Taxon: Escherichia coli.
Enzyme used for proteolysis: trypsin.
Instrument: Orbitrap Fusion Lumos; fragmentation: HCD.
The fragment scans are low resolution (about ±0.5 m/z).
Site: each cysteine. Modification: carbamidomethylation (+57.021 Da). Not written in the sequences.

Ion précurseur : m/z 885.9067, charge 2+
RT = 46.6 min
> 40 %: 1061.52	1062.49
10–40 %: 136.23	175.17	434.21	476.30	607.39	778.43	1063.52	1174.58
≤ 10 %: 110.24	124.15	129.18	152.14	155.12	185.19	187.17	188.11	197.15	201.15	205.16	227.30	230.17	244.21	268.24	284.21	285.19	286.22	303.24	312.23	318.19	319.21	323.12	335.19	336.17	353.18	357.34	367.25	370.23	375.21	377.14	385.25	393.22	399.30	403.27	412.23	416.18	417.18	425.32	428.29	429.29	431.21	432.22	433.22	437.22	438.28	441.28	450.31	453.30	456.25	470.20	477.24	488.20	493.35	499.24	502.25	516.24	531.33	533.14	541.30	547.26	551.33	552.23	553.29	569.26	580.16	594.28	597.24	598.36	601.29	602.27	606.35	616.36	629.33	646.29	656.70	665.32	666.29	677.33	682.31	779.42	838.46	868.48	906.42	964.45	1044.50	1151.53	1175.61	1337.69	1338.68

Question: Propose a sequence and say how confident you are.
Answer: GM[Oxidation]NDYLPGETAIW[Trp->Kynurenin]QR, very likely, 90%

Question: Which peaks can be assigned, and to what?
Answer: {"136.23": "Imm-Y", "175.17": "y(1)", "187.17": "b(2)-H2O", "205.16": "b(2)", "303.24": "y(2)", "416.18": "b(4)-H2O", "417.18": "b(4)-NH3", "434.21": "b(4)", "476.30": "y(3)-NH3", "477.24": "y(3)-NH3 13C", "493.35": "y(3)", "569.26": "a(5)", "580.16": "b(5)-NH3", "597.24": "b(5)", "606.35": "y(4)", "677.33": "y(5)", "682.31": "a(6)", "778.43": "y(6)", "964.45": "y(8)", "1061.52": "y(9)", "1062.49": "y(9) 13C", "1174.58": "y(10)", "1175.61": "y(10) 13C", "1337.69": "y(11)", "1338.68": "y(11) 13C"}